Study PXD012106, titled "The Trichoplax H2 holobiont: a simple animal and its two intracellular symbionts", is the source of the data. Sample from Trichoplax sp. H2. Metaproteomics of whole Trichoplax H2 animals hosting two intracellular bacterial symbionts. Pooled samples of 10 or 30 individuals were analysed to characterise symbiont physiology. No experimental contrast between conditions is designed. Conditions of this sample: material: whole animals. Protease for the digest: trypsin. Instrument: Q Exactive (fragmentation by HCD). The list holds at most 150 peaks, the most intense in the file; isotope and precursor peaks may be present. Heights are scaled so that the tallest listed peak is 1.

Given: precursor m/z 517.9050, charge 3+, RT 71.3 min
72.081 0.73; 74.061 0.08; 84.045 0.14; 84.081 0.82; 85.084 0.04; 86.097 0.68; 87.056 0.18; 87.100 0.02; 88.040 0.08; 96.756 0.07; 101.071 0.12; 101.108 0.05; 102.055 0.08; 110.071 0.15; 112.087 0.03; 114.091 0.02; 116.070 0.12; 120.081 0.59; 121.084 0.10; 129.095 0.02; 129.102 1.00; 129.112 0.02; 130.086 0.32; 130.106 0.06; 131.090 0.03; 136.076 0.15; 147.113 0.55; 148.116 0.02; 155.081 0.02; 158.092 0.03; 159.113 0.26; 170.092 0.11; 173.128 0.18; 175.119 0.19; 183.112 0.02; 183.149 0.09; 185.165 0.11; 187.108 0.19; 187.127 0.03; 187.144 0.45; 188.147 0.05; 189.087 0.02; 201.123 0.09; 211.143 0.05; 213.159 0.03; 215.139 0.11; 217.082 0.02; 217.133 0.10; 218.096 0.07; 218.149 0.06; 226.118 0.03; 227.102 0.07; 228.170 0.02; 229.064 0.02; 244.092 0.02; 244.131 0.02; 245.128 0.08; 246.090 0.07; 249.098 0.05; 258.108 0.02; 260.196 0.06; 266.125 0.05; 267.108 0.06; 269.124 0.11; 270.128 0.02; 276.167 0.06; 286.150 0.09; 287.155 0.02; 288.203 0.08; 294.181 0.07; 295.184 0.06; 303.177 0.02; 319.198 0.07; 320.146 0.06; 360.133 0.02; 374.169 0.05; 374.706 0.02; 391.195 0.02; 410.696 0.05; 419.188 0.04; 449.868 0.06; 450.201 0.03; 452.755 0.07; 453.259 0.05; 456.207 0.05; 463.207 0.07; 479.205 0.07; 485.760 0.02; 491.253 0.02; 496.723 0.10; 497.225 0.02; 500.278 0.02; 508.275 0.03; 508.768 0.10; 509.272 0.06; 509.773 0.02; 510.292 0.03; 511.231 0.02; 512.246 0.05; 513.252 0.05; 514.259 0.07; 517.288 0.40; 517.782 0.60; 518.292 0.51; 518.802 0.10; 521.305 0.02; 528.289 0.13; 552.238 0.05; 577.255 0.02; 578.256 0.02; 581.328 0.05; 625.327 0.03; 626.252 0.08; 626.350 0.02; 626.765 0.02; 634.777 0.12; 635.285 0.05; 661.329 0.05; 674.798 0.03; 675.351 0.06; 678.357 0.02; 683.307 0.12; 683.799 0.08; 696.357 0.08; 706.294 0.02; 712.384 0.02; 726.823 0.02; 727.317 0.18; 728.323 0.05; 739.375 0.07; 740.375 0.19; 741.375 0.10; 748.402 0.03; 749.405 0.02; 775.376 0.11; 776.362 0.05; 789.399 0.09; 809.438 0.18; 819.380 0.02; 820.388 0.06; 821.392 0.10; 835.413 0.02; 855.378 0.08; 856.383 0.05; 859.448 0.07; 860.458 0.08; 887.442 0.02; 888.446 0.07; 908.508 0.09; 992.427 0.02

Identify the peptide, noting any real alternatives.
#1 VSPFEHQTYC[+57.0215]QR (prob. 99%)

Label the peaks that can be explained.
{"72.081": "imm(V)", "120.081": "imm(F)", "159.113": "a2", "175.119": "y1", "187.108": "b2", "727.317": "y5", "110.071": "imm(H)", "136.076": "imm(Y)", "84.045": "imm(E-H2O)", "634.777": "y9++", "683.307": "y10++", "101.071": "imm(Q)", "496.723": "y7++", "121.084": "imm(F) isotope", "286.150": "y2-NH3", "102.055": "imm(E)", "855.378": "y6", "74.061": "imm(T)", "463.207": "y3", "635.285": "y9++ isotope", "552.238": "y8-H2O++", "856.383": "y6 isotope", "728.323": "y5 isotope", "374.169": "internal PFE", "419.188": "y6-H2O++", "674.798": "y10-NH3++", "112.087": "imm(R-NH3)", "158.092": "y1-NH3", "303.177": "y2", "511.231": "internal PFEH", "497.225": "y7++ isotope", "129.112": "imm(R)", "726.823": "y11++", "992.427": "y7", "287.155": "y2-NH3 isotope"}
Looks chimeric with: KVIDYVTAK, charge 2, m/z 518.81; its peaks: y1 147.113, y2 218.149, b2 228.170, y3 319.198, y5 581.328, y6 696.357, y7 809.438, y8 908.508